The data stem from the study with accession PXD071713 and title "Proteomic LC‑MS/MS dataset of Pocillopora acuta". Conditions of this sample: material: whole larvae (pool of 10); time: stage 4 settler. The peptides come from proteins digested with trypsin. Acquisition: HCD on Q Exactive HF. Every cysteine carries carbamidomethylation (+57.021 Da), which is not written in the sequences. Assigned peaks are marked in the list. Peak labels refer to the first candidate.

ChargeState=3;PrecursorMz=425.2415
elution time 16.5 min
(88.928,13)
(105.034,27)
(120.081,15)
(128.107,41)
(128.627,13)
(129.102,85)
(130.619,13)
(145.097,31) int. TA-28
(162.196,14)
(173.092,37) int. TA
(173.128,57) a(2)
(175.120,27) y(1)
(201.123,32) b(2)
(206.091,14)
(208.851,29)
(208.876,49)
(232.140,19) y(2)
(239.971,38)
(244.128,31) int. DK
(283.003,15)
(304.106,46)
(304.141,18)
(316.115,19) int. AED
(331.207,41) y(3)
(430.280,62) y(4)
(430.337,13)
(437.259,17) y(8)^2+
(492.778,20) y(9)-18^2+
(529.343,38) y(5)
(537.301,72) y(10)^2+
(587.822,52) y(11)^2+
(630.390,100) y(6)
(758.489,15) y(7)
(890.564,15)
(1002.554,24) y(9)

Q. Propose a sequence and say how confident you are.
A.
1. VTAEDKTVVVGR | secure

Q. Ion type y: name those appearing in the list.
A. y1, y2, y3, y4, y5, y6, y7, y8, y9, y10 and y11.

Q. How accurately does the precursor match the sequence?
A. Theory gives m/z 425.2419; the error is then -0.9 ppm.

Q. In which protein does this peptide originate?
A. Choloylglycine hydrolase/NAAA C-terminal domain-containing protein (pdam_00006550, A0A3M6T8P4, Pocillopora damicornis), residues 25 to 36; the same sequence is also encoded elsewhere (other genes: 1).